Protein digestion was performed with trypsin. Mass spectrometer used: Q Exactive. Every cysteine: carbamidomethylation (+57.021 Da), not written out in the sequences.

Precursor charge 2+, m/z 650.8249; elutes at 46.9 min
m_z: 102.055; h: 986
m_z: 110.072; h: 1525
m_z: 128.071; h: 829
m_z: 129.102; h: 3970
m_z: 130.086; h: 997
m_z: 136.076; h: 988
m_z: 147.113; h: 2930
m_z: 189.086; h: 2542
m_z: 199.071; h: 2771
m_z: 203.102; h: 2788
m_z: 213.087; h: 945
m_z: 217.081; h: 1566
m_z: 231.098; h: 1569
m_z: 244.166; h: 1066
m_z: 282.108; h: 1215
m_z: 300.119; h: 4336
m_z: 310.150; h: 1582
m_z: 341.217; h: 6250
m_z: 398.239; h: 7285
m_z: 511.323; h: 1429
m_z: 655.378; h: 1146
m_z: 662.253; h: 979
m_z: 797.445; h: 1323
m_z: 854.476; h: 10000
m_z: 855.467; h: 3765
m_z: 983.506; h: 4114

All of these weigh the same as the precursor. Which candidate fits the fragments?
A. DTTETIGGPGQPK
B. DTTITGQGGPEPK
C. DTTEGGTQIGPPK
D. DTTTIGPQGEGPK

C, which is DTTEGGTQIGPPK.

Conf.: almost certain
Fragment matches:
102.055	immonium E
129.102	y1-H2O
130.086	y1-NH3
147.113	y1
189.086	a2
199.071	b2-H2O
203.102	int(TT)
213.087	int(TE-H2O)
217.081	b2
231.098	int(TE)
244.166	y2
300.119	b3-H2O
341.217	y3
398.239	y4
511.323	y5
662.253	b7
797.445	y8
854.476	y9
983.506	y10